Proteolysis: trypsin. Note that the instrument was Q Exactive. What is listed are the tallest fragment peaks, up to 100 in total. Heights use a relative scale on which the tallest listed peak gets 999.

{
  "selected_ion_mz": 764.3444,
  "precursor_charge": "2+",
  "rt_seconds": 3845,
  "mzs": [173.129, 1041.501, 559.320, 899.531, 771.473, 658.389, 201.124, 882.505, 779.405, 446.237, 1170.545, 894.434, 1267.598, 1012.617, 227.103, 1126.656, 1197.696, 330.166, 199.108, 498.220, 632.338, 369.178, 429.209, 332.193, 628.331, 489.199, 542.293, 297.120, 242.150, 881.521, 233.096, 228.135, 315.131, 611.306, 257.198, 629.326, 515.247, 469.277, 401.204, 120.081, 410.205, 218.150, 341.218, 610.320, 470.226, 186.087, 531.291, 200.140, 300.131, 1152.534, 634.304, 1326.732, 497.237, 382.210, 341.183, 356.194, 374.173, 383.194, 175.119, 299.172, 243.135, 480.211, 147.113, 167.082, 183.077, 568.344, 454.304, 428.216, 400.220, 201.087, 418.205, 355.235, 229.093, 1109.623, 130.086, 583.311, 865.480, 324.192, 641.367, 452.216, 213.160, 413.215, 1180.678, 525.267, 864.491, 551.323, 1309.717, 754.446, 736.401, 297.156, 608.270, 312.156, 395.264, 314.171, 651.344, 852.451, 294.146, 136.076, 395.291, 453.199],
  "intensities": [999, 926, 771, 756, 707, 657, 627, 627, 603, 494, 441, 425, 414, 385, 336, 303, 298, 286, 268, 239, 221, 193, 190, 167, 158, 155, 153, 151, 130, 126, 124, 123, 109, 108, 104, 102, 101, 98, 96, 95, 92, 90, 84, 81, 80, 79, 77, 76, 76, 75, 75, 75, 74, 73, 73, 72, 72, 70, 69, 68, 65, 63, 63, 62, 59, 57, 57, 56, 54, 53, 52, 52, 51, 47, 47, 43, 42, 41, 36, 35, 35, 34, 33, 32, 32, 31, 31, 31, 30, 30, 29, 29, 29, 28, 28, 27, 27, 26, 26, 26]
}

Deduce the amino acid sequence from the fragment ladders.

The 2+ precursor at m/z 764.3444 corresponds to a neutral mass of 1526.674 Da.

y series, reading in from the C-terminus, initial value water plus a proton (19.018):
y1 175.119: +156.101 = R
y3 418.205: +243.086 = a gap that may be D + Q, or E + N, or G + W (this step gives no order)
y4 531.291: +113.086 = L/I
y5 632.338: +101.047 = T
y6 779.405: +147.067 = F
y7 894.434: +115.029 = D
y8 1041.501: +147.067 = F
y9 1170.545: +129.044 = E
y10 1267.598: +97.053 = P
From the last y ion up to MH+: 260.08 = a gap that may be E + M (this step gives no order)

Partial sequence: {260.08}PEFDFTL{243.086}R. L = Leu or Ile.

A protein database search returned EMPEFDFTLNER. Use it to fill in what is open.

Gap 260.08 -> EM (260.083)
Gap 243.086 -> NE (243.086)
Whole peptide: calculated 1526.671 Da, measured 1526.674.

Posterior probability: 99%
Fragment annotation:
ion	m/z
y(8)	1041.501
y(6)	779.405
y(9)	1170.545
y(7)	894.434
y(10)	1267.598
y(5)	632.338
int PEFD	489.199
a(2)	233.096
immonium F	120.081
y(4)	531.291
y(9)-18	1152.534
y(10)^2+	634.304
int PEF	374.173
y(1)	175.119
y(3)	418.205
Probably mixed in: SLEANIQLVLNNAK, 2+, precursor 763.93. Ions: y(1) 147.113, b(2) 201.124, y(2) 218.150, b(3) 330.166, y(3) 332.193, b(4) 401.204, y(4) 446.237, b(5) 515.247, y(5) 559.320, b(6) 628.331, y(6) 658.389, y(7) 771.473, y(8) 899.531, y(9) 1012.617, y(10) 1126.656, y(11) 1197.696, b(12) 1309.717